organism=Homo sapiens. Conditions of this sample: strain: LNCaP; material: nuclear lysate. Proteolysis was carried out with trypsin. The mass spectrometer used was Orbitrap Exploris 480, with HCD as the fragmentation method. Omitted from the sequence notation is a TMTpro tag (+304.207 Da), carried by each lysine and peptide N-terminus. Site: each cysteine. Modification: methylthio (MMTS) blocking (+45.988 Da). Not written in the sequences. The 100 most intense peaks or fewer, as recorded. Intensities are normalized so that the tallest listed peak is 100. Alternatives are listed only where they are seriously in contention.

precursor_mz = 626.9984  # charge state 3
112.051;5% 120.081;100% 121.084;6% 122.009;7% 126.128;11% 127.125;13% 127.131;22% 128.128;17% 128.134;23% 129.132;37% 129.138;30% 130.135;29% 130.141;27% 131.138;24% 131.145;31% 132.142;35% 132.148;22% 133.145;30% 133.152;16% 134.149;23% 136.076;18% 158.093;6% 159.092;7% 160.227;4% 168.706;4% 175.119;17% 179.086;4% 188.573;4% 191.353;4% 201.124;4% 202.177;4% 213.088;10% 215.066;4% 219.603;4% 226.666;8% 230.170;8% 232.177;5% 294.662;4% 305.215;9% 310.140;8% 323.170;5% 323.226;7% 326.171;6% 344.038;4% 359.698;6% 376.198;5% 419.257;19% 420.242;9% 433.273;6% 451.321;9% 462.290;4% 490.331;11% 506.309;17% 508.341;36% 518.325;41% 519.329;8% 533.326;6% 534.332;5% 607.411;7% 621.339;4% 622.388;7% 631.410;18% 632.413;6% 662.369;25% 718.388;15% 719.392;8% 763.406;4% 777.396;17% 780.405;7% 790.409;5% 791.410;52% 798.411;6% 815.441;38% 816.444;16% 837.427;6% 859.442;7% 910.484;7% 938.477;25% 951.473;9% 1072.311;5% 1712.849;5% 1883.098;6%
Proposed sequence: NVLCGNIPPDLFAR
Match probability: 99%
Molecular formula: C77[13C]7H136N20[15N]2O22S2
Monoisotopic mass: 1877.9817 Da
Matched intensity: 69%
Bonds covered: 11 of 13
Protein: Transcription elongation factor A protein 1 (TCEA1, P23193)
Location: 209-222
Neutral mass: 1877.973 Da
Residues whose order the peaks leave open: L11-A13
Interpreted peaks:
| m/z | ion |
|---|---|
| 175.119 | y1 |
| 506.309 | y4 |
| 621.339 | y5 |
| 718.388 | y6 |
| 359.698 | y6(2+) |
| 815.441 | y7 |
| 419.257 | b1 |
| 518.325 | b2 |
| 631.410 | b3 |
| 780.405 | b4 |
| 837.427 | b5 |
| 951.473 | b6 |
| 158.093 | y1-NH3 |
| 376.198 | y3-NH3 |
| 798.411 | y7-NH3 |
| 490.331 | a2 |
| 213.088 | internal PD |
| 310.140 | internal PPD |
| 326.171 | internal PDL |
| 120.081 | F immonium |
| 305.215 | intact tag |
| 126.128 | tag reporter |
| 127.125 | tag reporter |
| 127.131 | tag reporter |
| 128.128 | tag reporter |
| 128.134 | tag reporter |
| 129.132 | tag reporter |
| 129.138 | tag reporter |
| 130.135 | tag reporter |
| 130.141 | tag reporter |
| 131.138 | tag reporter |
| 131.145 | tag reporter |
| 132.142 | tag reporter |
| 132.148 | tag reporter |
| 133.145 | tag reporter |
| 133.152 | tag reporter |
| 134.149 | tag reporter |
| 121.084 | F immonium iso1 |
| 519.329 | b2 iso1 |
| 632.413 | b3 iso1 |
| 719.392 | y6 iso1 |
| 816.444 | y7 iso1 |